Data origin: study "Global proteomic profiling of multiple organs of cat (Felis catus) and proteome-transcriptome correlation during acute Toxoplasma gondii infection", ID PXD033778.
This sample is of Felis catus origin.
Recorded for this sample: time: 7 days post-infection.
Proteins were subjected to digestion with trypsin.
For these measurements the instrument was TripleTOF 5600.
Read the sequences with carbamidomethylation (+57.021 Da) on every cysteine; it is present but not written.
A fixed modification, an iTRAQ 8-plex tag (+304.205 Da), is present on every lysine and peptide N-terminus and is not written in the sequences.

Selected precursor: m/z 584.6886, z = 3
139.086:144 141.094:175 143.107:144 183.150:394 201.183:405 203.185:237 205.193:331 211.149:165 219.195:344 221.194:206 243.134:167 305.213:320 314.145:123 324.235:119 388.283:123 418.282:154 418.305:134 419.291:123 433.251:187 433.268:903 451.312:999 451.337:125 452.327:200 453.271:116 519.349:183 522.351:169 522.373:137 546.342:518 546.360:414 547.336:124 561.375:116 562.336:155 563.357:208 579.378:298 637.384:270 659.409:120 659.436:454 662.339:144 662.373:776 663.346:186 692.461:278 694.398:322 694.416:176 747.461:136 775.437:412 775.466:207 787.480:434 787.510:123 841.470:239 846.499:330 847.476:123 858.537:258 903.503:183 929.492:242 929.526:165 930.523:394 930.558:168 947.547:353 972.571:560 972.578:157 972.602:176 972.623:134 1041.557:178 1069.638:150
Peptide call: LEDLATLIQK [secure]
Molecular formula: C65[13C]14H138N18[15N]2O23; Precursor mass error: -12.2 ppm; Intensity explained: 27%; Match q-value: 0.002; Precursor neutral mass: 1751.044 Da
Fragment assignments: 451.312 y1; 579.378 y2; 692.461 y3; 547.336 b2; 662.373 b3; 775.437 b4; 846.499 b5; 947.547 b6; 929.526 b6-H2O; 519.349 a2; 747.461 a4; 305.213 cleaved tag